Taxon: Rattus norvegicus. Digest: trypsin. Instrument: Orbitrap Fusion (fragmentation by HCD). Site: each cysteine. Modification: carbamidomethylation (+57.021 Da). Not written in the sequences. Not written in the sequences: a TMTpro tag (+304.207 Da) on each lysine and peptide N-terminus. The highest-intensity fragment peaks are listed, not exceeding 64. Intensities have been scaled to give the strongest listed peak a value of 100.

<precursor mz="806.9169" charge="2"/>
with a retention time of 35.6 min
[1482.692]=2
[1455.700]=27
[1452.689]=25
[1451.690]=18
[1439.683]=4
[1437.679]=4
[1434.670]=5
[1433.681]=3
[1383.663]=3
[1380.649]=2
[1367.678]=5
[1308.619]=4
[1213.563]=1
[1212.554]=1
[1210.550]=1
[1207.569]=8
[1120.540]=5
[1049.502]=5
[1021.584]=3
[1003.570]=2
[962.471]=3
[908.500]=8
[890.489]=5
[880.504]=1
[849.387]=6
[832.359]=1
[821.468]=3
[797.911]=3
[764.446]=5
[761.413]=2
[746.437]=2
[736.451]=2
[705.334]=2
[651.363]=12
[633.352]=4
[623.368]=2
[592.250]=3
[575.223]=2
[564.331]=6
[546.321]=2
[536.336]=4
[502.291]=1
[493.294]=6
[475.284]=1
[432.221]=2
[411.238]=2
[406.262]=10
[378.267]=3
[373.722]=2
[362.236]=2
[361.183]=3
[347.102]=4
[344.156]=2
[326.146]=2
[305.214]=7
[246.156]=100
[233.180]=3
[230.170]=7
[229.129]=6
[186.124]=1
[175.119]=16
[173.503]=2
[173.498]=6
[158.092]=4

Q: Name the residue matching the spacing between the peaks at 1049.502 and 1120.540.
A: Delta = 71.038; match: alanine (A) (residue mass 71.037).

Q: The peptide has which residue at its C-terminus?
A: Arginine, written R.

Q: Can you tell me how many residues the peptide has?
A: Length: 13 residues.

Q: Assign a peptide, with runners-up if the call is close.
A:
1) TSASIGSLCADAR [confident]

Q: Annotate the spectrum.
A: 158.092: y1-NH3+ | 175.119: y1+ | 229.129: y2-NH3+ | 246.156: y2+ | 305.214: tag ion | 344.156: y3-NH3+ | 347.102: internal CAD | 361.183: y3+ | 378.267: a1+ | 406.262: b1+ | 432.221: y4+ | 475.284: b2-H2O+ | 493.294: b2+ | 536.336: a3+ | 546.321: b3-H2O+ | 564.331: b3+ | 575.223: y5-NH3+ | 592.250: y5+ | 623.368: a4+ | 633.352: b4-H2O+ | 651.363: b4+ | 705.334: y6+ | 736.451: a5+ | 746.437: b5-H2O+ | 764.446: b5+ | 797.911: parent-H2O++ | 821.468: b6+ | 832.359: y8-NH3+ | 849.387: y8+ | 880.504: a7+ | 890.489: b7-H2O+ | 908.500: b7+ | 962.471: y9+ | 1003.570: b8-H2O+ | 1021.584: b8+ | 1049.502: y10+ | 1120.540: y11+ | 1207.569: y12+ | 1367.678: b11+

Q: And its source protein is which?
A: Myelin proteolipid protein (Plp1, P60203), residues 193 to 205; the same sequence is also encoded elsewhere (other genes: 2).

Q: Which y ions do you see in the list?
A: y1, y2, y3, y4, y5, y6, y8, y9, y10, y11 and y12.

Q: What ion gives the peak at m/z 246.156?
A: The peak at m/z 246.156 is y2+: the last 2 residues (AR), charge 1+.

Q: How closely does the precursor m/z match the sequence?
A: Against the calculated m/z of 806.9178, the error is -1.2 ppm.